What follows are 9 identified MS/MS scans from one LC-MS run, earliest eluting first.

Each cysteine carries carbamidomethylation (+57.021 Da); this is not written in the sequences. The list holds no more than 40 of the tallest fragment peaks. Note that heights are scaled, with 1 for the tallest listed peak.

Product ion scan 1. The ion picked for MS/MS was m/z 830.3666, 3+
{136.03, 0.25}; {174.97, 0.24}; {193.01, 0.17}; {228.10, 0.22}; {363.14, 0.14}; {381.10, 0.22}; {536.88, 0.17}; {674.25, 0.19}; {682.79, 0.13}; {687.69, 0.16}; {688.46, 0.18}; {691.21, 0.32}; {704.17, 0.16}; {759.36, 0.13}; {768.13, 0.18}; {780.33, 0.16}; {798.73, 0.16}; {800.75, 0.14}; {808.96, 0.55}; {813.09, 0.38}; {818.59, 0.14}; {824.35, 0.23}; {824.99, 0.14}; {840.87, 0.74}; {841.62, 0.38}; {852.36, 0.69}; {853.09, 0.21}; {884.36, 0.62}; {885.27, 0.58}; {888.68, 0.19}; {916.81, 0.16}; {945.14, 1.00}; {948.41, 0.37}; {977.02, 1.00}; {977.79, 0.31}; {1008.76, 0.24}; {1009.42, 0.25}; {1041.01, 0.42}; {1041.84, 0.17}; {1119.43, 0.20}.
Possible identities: {"STGYQGQSGGGGAGGM[+15.9949]YGASRPAQDR": "very likely, 90%"}
Elemental formula: C99H153N35O39S | Monoisotopic mass: 2488.0786 Da | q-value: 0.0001 | From protein: RE24907p (Saf-B, Q8IGV1) | Precursor neutral mass: 2488.078 Da
Assigned peaks: y1 = 174.97 | y13++ = 691.21 | y18++ = 840.87 | y19++ = 884.36 | y20++ = 948.41 | y21++ = 977.02 | y22++ = 1041.01 | b3-H2O = 228.10 | b7-H2O = 704.17 | a4 = 381.10 | a12 = 1009.42 | p-H2O+++ = 824.35 | Y immonium = 136.03

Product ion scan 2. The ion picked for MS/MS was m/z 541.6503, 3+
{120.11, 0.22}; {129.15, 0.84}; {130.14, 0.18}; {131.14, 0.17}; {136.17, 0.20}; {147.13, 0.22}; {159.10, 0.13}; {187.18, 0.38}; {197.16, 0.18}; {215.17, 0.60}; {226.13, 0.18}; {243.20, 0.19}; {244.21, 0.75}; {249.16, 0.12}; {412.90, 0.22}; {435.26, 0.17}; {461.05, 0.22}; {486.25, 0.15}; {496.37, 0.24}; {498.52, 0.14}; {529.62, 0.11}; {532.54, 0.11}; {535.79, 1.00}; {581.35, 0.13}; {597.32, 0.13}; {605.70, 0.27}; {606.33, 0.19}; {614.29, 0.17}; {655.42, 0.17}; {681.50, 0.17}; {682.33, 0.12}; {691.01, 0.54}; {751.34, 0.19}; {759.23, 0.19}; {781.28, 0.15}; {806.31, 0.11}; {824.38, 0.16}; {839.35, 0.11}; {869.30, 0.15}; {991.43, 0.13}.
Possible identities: {"ELAVKEEPLKIEPK": "near certain, 99%"}
Elemental formula: C74H127N17O23 | Monoisotopic mass: 1621.9291 Da | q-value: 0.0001 | From protein: Hat-trick, isoform D (htk, Q9VWP5) | Precursor neutral mass: 1621.929 Da
Assigned peaks: y1 = 147.13 | y2 = 244.21 | y3++ = 187.18 | y4 = 486.25 | y5 = 614.29 | y7 = 824.38 | y7++ = 412.90 | y10++ = 605.70 | y11++ = 655.42 | y12++ = 691.01 | b2 = 243.20 | y1-H2O = 129.15 | b9-H2O++ = 496.37 | b12-H2O++ = 681.50 | a2 = 215.17 | y12+++ or b12+++ = 461.05 | p-H2O+++ = 535.79

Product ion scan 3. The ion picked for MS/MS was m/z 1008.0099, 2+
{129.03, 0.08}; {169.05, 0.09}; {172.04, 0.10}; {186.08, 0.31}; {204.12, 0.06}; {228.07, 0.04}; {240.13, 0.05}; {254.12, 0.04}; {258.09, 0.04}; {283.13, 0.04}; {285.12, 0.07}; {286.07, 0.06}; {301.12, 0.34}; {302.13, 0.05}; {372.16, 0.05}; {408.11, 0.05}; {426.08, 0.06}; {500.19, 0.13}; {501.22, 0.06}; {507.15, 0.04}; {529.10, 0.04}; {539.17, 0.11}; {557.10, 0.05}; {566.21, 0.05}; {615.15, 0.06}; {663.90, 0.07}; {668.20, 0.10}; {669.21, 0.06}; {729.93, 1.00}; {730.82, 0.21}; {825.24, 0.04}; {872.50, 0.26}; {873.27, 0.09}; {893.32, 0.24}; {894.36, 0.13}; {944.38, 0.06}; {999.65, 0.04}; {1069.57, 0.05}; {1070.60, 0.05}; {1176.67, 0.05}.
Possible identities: {"GTLPGMPPGSQVPQPGGGPQR": "very likely, 90%"}
Elemental formula: C86H139N27O27S | Monoisotopic mass: 2014.0054 Da | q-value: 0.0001 | From protein: ATP-dependent helicase brm (brm, P25439) | Precursor neutral mass: 2014.005 Da
Assigned peaks: y7 = 668.20 | y9 = 893.32 | y15++ = 729.93 | y18++ = 872.50 | b5 = 426.08 | b6 = 557.10 | y2-H2O = 285.12 | b3-H2O = 254.12 | b5-H2O = 408.11 | b6-H2O = 539.17 | a6 = 529.10 | y9 iso1 = 894.36

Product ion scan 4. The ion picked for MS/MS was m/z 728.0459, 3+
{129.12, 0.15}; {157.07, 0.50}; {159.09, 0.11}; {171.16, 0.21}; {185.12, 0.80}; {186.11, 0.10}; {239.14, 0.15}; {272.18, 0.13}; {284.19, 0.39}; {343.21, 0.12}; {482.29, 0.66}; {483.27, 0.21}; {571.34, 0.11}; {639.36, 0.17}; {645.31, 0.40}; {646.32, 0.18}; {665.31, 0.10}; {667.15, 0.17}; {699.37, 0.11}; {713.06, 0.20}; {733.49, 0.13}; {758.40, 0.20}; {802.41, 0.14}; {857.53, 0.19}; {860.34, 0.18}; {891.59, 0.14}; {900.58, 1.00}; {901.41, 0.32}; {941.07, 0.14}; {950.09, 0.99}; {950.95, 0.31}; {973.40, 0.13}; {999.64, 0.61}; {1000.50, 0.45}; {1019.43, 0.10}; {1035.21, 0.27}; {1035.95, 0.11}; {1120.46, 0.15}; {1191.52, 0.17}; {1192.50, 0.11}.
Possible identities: {"LAVVSCSHHATNFLYPLPR": "near certain, 99%"}
Elemental formula: C99H152N28O26S | Monoisotopic mass: 2181.1153 Da | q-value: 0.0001 | From protein: General transcription factor IIH subunit 3 (Tfb4, Q8SZ89) | Precursor neutral mass: 2181.116 Da
Assigned peaks: y2 = 272.18 | y4 = 482.29 | y5 = 645.31 | y6 = 758.40 | y8 = 1019.43 | y9 = 1120.46 | y10 = 1191.52 | y11++ = 665.31 | y12++ = 733.49 | y15++ = 900.58 | y16++ = 950.09 | y17++ = 999.64 | y18++ = 1035.21 | b2 = 185.12 | b3 = 284.19 | b12++ = 639.36 | b13++ = 713.06 | y15-H2O++ = 891.59 | y16-H2O++ = 941.07 | b7-H2O = 699.37 | b9-H2O = 973.40 | a2 or y1-H2O = 157.07 | y4 iso1 = 483.27 | y5 iso1 = 646.32 | y10 iso1 = 1192.50

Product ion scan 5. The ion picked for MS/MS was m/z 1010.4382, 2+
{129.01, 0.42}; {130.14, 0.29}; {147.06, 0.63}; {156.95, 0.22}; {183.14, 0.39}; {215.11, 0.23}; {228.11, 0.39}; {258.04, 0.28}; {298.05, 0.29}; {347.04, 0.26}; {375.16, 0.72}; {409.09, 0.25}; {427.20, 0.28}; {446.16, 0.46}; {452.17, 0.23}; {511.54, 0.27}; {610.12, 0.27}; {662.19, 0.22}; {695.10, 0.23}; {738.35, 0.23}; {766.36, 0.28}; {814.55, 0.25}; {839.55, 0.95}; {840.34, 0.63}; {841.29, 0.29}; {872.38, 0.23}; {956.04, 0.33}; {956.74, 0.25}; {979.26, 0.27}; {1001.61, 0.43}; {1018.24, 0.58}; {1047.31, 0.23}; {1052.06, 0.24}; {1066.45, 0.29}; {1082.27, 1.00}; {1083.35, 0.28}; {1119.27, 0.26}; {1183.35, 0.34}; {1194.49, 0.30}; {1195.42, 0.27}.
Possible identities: {"GVAFVEYATPEDCESAM[+15.9949]K": "very likely, 90%"}
Elemental formula: C86H130N20O32S2 | Monoisotopic mass: 2018.8601 Da | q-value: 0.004 | From protein: LD23870p (RnpS1, Q9VHC0) | Precursor neutral mass: 2018.862 Da
Assigned peaks: y1 = 147.06 | y4 = 452.17 | y9 = 1082.27 | y10 = 1183.35 | b2 = 156.95 | b3 = 228.11 | b4 = 375.16 | b7 = 766.36 | a2 = 129.01 | a7 = 738.35 | y3-H2O or a4 = 347.04 | p-H2O++ = 1001.61 | y9 iso1 = 1083.35

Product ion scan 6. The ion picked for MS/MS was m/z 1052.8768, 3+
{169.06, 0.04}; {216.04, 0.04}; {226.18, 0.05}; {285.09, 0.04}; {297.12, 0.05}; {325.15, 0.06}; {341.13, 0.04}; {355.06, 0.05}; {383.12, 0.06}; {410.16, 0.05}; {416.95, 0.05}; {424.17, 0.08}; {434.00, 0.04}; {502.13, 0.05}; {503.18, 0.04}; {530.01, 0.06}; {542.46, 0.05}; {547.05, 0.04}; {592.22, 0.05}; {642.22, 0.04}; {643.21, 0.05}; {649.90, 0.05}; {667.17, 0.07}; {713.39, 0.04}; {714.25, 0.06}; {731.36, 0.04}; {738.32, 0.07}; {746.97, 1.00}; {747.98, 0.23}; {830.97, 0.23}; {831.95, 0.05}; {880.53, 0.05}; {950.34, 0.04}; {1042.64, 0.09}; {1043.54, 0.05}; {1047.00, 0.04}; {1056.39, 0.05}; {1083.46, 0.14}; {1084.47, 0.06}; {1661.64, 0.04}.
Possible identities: {"QSSMILAVNEPAGVVPAPPSQPQTSSTVHAR": "very likely, 90%"}
Elemental formula: C135H222N40O45S | Monoisotopic mass: 3155.6033 Da | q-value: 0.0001 | Precursor neutral mass: 3155.609 Da
Assigned peaks: y3 = 383.12 | y10 = 1083.46 | y10++ = 542.46 | y14++ = 746.97 | y16++ = 830.97 | y17++ = 880.53 | y21++ = 1042.64 | b2 = 216.04 | b4 = 434.00 | b7 = 731.36 | b3-H2O = 285.09 | b6-H2O = 642.22 | b7-H2O = 713.39 | p-H2O+++ = 1047.00 | y10 iso1 = 1084.47

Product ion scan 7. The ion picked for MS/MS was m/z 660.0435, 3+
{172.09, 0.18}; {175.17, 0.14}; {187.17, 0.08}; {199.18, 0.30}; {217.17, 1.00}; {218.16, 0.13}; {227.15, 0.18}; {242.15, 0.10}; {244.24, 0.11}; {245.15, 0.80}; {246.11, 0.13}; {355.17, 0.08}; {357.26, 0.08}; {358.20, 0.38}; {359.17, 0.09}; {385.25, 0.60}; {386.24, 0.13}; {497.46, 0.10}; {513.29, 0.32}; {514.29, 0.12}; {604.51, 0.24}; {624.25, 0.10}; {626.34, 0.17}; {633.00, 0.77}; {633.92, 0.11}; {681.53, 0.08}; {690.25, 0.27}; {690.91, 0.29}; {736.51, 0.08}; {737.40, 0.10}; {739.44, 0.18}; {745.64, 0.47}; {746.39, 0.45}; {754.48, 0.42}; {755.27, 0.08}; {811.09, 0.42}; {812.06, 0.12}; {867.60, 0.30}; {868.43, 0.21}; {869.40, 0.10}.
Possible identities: {"MIIIQDGPNQELIKPLR": "near certain, 99%"}
Elemental formula: C88H152N24O25S | Monoisotopic mass: 1977.1081 Da | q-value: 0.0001 | From protein: EG:EG0003.2 protein (Fbgn0014870;psi protein) (Psi, O96828) | Precursor neutral mass: 1977.109 Da
Assigned peaks: y1 = 175.17 | y3 = 385.25 | y4 = 513.29 | y5 = 626.34 | y6 = 739.44 | y10++ = 604.51 | y11++ = 633.00 | y12++ = 690.25 | y13++ = 754.48 | y14++ = 811.09 | y15++ = 867.60 | b2 = 245.15 | b3 = 358.20 | y12-H2O++ = 681.53 | a2 = 217.17 | b3 iso1 = 359.17 | y3 iso1 = 386.24 | y4 iso1 = 514.29

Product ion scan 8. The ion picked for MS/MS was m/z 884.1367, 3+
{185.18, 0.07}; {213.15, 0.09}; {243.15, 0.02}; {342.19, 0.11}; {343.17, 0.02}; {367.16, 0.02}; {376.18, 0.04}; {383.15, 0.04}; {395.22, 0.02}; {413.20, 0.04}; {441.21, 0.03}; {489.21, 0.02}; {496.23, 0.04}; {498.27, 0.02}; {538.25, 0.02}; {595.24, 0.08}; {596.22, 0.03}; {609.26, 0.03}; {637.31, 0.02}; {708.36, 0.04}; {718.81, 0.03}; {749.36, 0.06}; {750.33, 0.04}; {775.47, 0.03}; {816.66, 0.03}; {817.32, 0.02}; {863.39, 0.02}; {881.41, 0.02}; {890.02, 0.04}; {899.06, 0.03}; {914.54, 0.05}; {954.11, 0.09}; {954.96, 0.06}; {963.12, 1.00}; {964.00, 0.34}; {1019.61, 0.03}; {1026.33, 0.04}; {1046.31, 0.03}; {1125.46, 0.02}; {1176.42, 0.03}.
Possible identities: {"VLEVATIPPVTNQIECHPYLTQK": "near certain, 99%"}
Elemental formula: C119H192N30O36S | Monoisotopic mass: 2649.3836 Da | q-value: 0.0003 | From protein: Aldo-keto reductase 1B (Ar1, M9PF61) | Precursor neutral mass: 2649.388 Da
Assigned peaks: y3 = 376.18 | y4 = 489.21 | y6 = 749.36 | y13++ = 816.66 | y15++ = 914.54 | y16++ = 963.12 | b2 = 213.15 | b3 = 342.19 | b4 = 441.21 | b10 = 1019.61 | y16-H2O++ = 954.11 | b6-H2O = 595.24 | b7-H2O = 708.36 | a2 = 185.18 | a4 = 413.20 | b6-H2O iso1 = 596.22

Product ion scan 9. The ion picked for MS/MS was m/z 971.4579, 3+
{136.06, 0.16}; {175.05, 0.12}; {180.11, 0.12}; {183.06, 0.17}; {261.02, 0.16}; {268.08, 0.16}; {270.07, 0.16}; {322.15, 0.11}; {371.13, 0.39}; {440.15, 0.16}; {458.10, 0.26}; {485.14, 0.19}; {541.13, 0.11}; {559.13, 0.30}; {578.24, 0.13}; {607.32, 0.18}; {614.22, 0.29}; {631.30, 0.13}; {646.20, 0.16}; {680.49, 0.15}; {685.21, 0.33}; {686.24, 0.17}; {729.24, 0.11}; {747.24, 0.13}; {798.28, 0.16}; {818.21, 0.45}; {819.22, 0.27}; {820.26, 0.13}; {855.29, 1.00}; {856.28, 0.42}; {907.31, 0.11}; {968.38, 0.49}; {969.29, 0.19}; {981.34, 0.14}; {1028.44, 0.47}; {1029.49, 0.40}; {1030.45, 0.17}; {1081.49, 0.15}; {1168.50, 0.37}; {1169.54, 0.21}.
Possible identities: {"[+42.0106]-SASTSTSTAASQDACYISLLGLAEYFR": "very likely, 90%"}
Elemental formula: C125H194N32O46S | Monoisotopic mass: 2911.3546 Da | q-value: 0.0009 | From protein: MAU2 chromatid cohesion factor homolog (Mau2, Q9VFC0) | Precursor neutral mass: 2911.352 Da
Assigned peaks: y1 = 175.05 | y2 = 322.15 | y3 = 485.14 | y4 = 614.22 | y5 = 685.21 | y6 = 798.28 | y7 = 855.29 | y8 = 968.38 | y9 = 1081.49 | y9++ = 541.13 | y10 = 1168.50 | b10 = 907.31 | b2-H2O = 183.06 | b3-H2O = 270.07 | b4-H2O = 371.13 | b5-H2O = 458.10 | b6-H2O = 559.13 | b8-H2O = 747.24 | b9-H2O = 818.21 | Y immonium = 136.06 | y5 iso1 = 686.24 | b9-H2O iso1 = 819.22 | y7 iso1 = 856.28 | y8 iso1 = 969.29 | y10 iso1 = 1169.54

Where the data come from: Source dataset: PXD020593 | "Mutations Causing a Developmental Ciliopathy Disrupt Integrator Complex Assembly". The study's record names Drosophila melanogaster and Homo sapiens. Sample details: strain: S2. Proteins were digested with trypsin. These spectra were measured on Orbitrap Fusion. Fragment tolerance: 0.5 m/z.